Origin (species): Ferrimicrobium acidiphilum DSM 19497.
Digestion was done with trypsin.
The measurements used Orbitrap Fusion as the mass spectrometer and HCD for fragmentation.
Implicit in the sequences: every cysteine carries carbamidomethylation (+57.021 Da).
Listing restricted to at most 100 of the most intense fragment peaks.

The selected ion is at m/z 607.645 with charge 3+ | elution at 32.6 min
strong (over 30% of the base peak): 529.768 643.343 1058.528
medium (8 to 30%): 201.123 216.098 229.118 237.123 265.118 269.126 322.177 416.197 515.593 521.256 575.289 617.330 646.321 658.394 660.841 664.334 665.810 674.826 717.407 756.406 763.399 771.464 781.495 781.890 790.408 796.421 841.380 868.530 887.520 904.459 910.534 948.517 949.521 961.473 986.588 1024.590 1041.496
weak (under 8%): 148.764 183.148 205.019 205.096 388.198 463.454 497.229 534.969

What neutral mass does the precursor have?
Neutral mass: 1819.913 Da; formula: (m/z − 1.00728) × 3.

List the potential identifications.
SQIATYVPGNFPDNVAK
Probability: 0.99

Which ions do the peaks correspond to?
y2-17 (201.123), b2 (216.098), int(TY-28) (237.123), int(TY) (265.118), int(PGN) (269.126), y6^2 (322.177), int(PGNF) (416.197), y10-17^2 (521.256), y10^2 (529.768), y6 (643.343), b6-18 (646.321), y12^2 (660.841), b6 (664.334), b7 (763.399), y7 (790.408), y8 (904.459), y9 (961.473), y10-17 (1041.496), y10 (1058.528)

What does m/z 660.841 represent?
Ion: y12^2. m/z: 660.841. Corresponds to the last 12 residues (YVPGNFPDNVAK), charge 2+.